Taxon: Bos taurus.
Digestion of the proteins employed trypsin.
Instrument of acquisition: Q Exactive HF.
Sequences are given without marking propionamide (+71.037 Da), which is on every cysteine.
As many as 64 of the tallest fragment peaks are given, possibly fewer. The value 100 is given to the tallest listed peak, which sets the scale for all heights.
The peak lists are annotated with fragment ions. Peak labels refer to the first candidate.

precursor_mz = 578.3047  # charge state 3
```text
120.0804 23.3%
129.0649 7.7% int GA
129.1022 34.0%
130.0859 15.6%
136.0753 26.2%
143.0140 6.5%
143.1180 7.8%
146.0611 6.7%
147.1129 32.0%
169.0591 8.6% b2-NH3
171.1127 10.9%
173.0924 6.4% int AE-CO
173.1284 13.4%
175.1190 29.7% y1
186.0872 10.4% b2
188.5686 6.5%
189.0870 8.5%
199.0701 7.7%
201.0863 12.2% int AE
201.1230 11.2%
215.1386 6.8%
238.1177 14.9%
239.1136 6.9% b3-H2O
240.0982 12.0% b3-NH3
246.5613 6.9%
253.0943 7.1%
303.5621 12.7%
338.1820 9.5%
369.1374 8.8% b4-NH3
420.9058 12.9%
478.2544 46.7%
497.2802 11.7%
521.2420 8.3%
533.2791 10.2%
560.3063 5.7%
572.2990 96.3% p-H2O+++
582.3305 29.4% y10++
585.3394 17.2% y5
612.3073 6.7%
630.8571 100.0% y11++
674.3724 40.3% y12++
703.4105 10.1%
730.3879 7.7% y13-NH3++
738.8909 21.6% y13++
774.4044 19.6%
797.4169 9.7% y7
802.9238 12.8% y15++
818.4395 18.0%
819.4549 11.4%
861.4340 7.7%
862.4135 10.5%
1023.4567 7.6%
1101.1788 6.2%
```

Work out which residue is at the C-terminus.
R (arginine).

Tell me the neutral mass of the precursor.
Subtract 1.00728 from the m/z and multiply the result by 3: 1731.892 Da.

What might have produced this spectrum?
QGAESPPLRPDLAPER
Estimated probability: 99%

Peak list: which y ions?
y1, y5, y7, y10, y11, y12, y13 and y15.

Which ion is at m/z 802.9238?
The peak at m/z 802.9238 is assigned to y15++, which represents the last 15 residues (GAESPPLRPDLAPER), charge 2+.

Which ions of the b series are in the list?
b2.

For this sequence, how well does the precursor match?
Using the theoretical m/z of 578.3041, one obtains an error of +1.1 ppm.